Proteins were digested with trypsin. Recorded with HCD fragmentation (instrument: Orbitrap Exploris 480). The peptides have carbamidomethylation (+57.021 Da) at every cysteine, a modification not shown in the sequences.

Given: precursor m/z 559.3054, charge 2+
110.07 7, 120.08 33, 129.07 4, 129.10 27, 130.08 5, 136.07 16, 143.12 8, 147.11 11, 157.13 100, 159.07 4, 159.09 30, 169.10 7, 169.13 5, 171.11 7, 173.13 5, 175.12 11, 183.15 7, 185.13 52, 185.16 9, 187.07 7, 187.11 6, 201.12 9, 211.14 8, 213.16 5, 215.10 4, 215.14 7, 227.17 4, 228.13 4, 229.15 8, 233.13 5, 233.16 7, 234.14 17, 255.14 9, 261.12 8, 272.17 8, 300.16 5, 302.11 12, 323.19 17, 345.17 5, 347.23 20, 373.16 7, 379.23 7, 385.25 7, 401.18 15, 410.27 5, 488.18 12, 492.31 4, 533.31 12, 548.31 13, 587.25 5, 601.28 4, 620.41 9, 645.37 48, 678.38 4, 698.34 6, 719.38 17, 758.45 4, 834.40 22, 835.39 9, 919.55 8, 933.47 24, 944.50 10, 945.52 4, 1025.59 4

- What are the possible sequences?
  ALVDWWLSK
Confidence: 99%

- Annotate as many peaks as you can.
  y1-H2O at 129.10 | y1-NH3 at 130.08 | y1 at 147.11 | a2 at 157.13 | imm(W) at 159.09 | b2 at 185.13 | y2 at 234.14 | y3 at 347.23 | int(VDW) at 401.18 | y4 at 533.31 | int(VDWW) at 587.25 | y5 at 719.38 | y6 at 834.40 | y7 at 933.47
Further peaks fit a co-eluting peptide: KLPAPLIGELPYLPR, charge 3, m/z 559.67; its peaks: y1 at 175.12 | y2 at 272.17 | y3 at 385.25 | b4 at 410.27 | y4 at 548.31 | b6 at 620.41 | y5 at 645.37 | y6 at 758.45 | b9 at 919.55